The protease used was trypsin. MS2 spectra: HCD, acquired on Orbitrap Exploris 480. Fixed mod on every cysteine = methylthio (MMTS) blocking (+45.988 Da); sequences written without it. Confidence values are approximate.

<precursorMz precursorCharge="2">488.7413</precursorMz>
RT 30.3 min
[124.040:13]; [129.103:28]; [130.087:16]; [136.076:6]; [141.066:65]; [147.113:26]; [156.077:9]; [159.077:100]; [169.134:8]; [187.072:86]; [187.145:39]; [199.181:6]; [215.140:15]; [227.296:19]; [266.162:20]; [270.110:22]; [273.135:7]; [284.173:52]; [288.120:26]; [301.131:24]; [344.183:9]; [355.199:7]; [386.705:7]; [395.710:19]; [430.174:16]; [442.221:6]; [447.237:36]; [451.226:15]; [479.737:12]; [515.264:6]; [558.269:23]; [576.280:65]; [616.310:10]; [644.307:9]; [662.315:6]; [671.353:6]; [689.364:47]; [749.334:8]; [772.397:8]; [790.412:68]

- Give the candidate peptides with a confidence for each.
  GETLEYHK, 99%

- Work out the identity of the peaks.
  y1-H2O+: 129.10
y1-NH3+: 130.09
imm. Y: 136.08
y1+: 147.11
a2+: 159.08
b2+: 187.07
int TL-CO: 187.15
int TL: 215.14
y2-H2O+: 266.16
b3-H2O+: 270.11
int YH-CO: 273.14
y2+: 284.17
b3+: 288.12
int YH: 301.13
int ETL: 344.18
y6-H2O++: 386.71
y6++: 395.71
int EYH: 430.17
y3+: 447.24
y7-H2O++: 451.23
parent-H2O++: 479.74
y4-H2O+: 558.27
y4+: 576.28
y5-H2O+: 671.35
y5+: 689.36
y6-H2O+: 772.40
y6+: 790.41

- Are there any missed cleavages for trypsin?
  No, none.

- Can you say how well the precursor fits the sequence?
  Error +1.9 ppm vs. calculated m/z 488.7404.